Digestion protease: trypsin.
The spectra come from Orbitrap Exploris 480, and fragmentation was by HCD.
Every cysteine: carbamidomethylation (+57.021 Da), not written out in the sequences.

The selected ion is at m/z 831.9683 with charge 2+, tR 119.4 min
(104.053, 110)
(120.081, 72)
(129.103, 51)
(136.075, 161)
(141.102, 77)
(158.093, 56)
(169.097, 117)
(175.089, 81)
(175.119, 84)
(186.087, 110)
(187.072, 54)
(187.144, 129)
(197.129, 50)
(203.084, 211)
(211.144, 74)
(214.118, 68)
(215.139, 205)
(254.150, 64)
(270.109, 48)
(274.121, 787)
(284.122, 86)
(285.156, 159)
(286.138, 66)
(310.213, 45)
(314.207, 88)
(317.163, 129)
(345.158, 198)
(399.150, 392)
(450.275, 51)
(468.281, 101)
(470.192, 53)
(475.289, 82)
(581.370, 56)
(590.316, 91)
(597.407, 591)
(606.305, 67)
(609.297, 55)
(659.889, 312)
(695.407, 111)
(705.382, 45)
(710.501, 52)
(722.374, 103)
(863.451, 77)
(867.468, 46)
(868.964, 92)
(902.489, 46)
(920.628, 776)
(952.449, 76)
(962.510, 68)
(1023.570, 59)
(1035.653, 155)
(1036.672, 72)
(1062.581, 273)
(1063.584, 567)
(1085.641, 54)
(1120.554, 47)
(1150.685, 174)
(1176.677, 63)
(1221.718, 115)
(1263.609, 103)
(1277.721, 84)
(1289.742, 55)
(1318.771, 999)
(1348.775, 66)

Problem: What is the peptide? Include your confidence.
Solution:
#1 MAAAPADDPLIPVILR [99%]

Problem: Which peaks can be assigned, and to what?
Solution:
104.053 M immonium
141.102 internal AP-CO
158.093 y1-NH3
169.097 internal AP
175.089 a2
175.119 y1
187.072 internal AD
197.129 internal PV
203.084 b2
211.144 internal PL
214.118 internal AAA
274.121 b3
284.122 internal PAD
310.213 internal IPV
317.163 a4
345.158 b4
399.150 internal PADD
597.407 y5
659.889 y12²⁺
695.407 y13²⁺
920.628 y8
1035.653 y9
1150.685 y10
1221.718 y11
1318.771 y12

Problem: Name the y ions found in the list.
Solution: y1, y5, y8, y9, y10, y11, y12 and y13.